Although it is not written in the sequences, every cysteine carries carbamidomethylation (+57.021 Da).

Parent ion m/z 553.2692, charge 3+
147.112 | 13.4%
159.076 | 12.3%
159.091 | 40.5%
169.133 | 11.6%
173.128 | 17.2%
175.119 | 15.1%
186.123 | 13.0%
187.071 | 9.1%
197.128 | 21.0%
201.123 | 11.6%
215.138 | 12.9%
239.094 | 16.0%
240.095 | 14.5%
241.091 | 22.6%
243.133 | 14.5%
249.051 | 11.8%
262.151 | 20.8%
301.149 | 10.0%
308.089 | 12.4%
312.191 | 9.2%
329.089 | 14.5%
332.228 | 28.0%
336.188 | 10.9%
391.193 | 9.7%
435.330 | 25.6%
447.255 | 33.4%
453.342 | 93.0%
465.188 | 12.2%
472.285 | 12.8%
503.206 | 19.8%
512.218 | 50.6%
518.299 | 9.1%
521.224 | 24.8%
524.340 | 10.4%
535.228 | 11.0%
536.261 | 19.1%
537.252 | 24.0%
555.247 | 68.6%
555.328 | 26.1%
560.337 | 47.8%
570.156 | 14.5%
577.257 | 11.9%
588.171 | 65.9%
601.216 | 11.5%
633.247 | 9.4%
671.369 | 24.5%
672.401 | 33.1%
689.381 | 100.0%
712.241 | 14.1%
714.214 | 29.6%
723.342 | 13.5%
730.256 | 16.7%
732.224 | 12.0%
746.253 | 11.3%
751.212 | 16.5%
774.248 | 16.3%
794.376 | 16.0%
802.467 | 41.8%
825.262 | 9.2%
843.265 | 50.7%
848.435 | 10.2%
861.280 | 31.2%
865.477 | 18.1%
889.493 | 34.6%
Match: none found
Observed mass: 1656.786 Da

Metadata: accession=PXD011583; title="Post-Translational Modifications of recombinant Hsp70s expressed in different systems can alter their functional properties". Recorded for this sample: extract: in-gel trypsin digest. The peptides were measured on Q Exactive.